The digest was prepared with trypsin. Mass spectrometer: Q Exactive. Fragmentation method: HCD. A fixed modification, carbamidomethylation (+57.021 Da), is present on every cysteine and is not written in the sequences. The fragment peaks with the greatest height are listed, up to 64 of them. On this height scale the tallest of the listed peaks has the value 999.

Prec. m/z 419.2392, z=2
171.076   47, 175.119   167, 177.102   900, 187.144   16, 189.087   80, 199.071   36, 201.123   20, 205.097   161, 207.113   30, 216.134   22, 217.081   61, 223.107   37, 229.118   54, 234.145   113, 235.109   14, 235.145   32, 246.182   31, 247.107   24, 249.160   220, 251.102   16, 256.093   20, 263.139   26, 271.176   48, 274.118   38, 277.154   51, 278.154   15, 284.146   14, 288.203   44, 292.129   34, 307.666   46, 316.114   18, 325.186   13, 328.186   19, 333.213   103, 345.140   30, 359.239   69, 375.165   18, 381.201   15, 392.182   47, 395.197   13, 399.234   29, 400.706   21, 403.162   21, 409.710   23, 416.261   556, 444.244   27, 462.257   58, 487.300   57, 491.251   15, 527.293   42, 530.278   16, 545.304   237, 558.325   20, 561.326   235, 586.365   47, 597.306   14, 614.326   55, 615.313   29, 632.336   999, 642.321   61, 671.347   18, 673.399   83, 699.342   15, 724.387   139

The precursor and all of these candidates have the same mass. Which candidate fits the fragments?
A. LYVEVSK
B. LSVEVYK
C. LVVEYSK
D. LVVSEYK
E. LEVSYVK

Chosen: A (LYVEVSK). b and y ions matched: 6 for A, 2 for B, 2 for C, 1 for D and 2 for E.

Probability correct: 0.99
Fragment ions: y2-H2O = 216.134 | y2 = 234.145 | a2 = 249.160 | b2 = 277.154 | y3 = 333.213 | y4-H2O = 444.244 | y4 = 462.257 | y5 = 561.326 | y6 = 724.387